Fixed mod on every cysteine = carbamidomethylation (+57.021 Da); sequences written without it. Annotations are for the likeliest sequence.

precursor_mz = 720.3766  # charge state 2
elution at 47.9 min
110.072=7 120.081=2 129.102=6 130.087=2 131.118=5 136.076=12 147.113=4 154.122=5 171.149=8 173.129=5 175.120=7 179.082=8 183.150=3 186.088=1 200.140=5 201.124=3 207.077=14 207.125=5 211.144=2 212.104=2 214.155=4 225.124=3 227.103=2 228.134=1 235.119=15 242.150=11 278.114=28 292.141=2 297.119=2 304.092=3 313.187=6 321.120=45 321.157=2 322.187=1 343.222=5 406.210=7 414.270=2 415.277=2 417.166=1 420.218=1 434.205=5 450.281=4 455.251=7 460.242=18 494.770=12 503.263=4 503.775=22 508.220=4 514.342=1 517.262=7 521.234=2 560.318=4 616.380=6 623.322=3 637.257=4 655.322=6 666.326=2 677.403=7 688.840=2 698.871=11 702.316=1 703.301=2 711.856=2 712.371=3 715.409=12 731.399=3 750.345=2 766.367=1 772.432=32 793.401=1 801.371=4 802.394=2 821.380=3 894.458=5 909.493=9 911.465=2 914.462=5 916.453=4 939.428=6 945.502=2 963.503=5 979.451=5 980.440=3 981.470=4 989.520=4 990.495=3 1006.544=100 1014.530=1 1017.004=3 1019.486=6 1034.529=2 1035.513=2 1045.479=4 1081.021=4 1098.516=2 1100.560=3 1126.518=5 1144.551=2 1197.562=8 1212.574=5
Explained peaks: y10 (1006.544), b2 (321.120), y8 (772.432), y10++ (503.775), internal PH (235.119), b1 (207.077), Y immonium (136.076), y7 (715.409), y10-H2O++ (494.770), y9 (909.493), a1 (179.082), a3 (406.210), H immonium (110.072), y9++ (455.251), y1 (175.120), b3 (434.205), internal PH-CO (207.125), internal NI-CO (200.140), y11++ (560.318), y10-NH3 (989.520), b2-NH3 (304.092), internal IP-CO (183.150), internal PHG (292.141), prec-NH3++ (711.856), internal IP (211.144), internal NI (228.134), y4 (420.218)
Proposed sequence: (carb)-YNIPHGPVVGSTR
Match confidence: 0.99
Other candidates: none in contention
Mods: carbamylation on the N-terminus | Chemical formula: C63H98N20O19 | Precursor mass error: +4.8 ppm | Bond coverage: 8 of 12 | Source protein: Emerin (EMD, P50402) | Taxon: Homo sapiens | Observed mass: 1438.739 Da | Order taken from the database: P7-V9, G10-T12

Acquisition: Taxon: Homo sapiens. Conditions of this sample: strain: U2OS; treatment: hydroxyurea; time: 24 h; extract: His10-SUMO-2 conjugate purification (denaturing). Proteins were proteolysed with trypsin. The method of fragmentation was HCD.